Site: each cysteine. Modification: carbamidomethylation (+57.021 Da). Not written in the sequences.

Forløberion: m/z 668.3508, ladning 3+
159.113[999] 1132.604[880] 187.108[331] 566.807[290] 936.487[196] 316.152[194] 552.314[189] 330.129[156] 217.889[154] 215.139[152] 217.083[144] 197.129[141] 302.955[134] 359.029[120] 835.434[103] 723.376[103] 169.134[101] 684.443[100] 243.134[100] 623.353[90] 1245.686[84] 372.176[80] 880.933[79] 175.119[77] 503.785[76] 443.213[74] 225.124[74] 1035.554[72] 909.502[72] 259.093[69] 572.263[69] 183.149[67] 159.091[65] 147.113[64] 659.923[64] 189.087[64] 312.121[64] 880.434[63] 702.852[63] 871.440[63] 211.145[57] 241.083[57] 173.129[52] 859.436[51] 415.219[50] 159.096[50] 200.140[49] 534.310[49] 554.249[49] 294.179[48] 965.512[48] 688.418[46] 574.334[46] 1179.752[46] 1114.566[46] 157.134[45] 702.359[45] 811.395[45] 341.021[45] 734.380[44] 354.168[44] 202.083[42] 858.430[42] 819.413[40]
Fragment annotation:
  147.11 y1
  534.31 y5
  734.38 y7
  835.43 y8
  936.49 y9
  1035.55 y10
  1132.60 y11
  566.81 y11^2
  1245.69 y12
  623.35 y12^2
  723.38 y14^2
  187.11 b2
  316.15 b3
  871.44 b8
  159.11 a2
  169.13 PV-CO internal
  183.15 LP-CO internal
  197.13 PV internal
  200.14 AK internal
  211.15 LP internal
  215.14 EL-CO internal
  225.12 EL-H2O internal
  241.08 EE-H2O internal
  243.13 EL internal
  259.09 EE internal
  312.12 EEA-H2O internal
  330.13 EEA internal
  354.17 ELE-H2O internal
  372.18 ELE internal
  443.21 LEEA internal
Best hit: SVELEEALPVTTAEGMAKK
ID confidence: firm, 99%
Other candidates: none close
PTMs: none
Theoretical neutral mass: 2002.0293 Da
Precursor mass error: +0.7 ppm
Explained intensity: 67%
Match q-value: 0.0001
Protein match: Histone H1.10 (H1-10, Q92522)
Species: Homo sapiens
Observed mass: 2002.031 Da

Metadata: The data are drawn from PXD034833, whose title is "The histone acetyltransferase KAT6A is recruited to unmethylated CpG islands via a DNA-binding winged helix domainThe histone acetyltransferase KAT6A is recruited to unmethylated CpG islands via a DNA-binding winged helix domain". The sample material stems from Homo sapiens. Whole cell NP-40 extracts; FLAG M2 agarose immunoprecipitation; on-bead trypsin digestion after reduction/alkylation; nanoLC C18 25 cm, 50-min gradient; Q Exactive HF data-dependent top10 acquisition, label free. Recorded for this sample: strain: HEK293; material: cells; extract: FLAG immunoprecipitation. Peptides were produced with trypsin as the protease. Fragment spectra were generated by HCD and measured on Q Exactive HF.